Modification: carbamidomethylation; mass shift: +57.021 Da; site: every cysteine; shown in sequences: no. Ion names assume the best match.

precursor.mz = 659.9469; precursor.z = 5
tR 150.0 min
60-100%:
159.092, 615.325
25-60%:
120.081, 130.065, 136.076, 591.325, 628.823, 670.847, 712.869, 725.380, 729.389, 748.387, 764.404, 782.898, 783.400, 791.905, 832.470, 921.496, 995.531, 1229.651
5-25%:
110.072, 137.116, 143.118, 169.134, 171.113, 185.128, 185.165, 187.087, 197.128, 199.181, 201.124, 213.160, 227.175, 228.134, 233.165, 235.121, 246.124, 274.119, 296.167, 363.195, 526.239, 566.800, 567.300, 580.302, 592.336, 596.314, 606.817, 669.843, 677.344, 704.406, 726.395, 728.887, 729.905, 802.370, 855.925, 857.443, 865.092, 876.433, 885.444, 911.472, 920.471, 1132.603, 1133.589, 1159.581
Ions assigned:
591.325 → y5
296.167 → y5(2+)
704.406 → y6
832.470 → y7
995.531 → y8
1132.603 → y9
566.800 → y9(2+)
1229.651 → y10
615.325 → y10(2+)
728.887 → y12(2+)
764.404 → y13(2+)
857.443 → y14(2+)
1133.589 → y20(2+)
213.160 → b2
1159.581 → b9
580.302 → b9(2+)
628.823 → b10(2+)
677.344 → b11(2+)
712.869 → b12(2+)
748.387 → b13(2+)
791.905 → b14(2+)
920.471 → b16(2+)
606.817 → y10-NH3(2+)
670.847 → y11-NH3(2+)
782.898 → b14-H2O(2+)
783.400 → b14-NH3(2+)
876.433 → b15-NH3(2+)
911.472 → b16-H2O(2+)
185.165 → a2
143.118 → internal AV-CO
171.113 → internal AV
228.134 → internal VQ
235.121 → internal PH
246.124 → internal SW-CO
274.119 → internal SW
526.239 → internal QPHY
110.072 → immonium H
120.081 → immonium F
136.076 → immonium Y
159.092 → immonium W
567.300 → y9(2+) iso1
Candidate sequences:
  VLTHFFEREPPAASWAVQPHYQLPTAFR - 99%
Backbone bonds with an ion: 16 of 27; Protein match: Xaa-Arg dipeptidase (PM20D2, Q8IYS1); Residues: 61-88; Organism: Homo sapiens; Order not fixed by the main ion series: V1-L2, T3-R8, V17-Q18, P24-R28

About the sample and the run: The sample was prepared from Homo sapiens. Sample conditions: material: FFPE prostate tissue; extract: whole cell protein extract; method: super-SILAC spike-in, SAX fractionation, Q Exactive. For digestion, trypsin was used. Method used for fragmentation: HCD.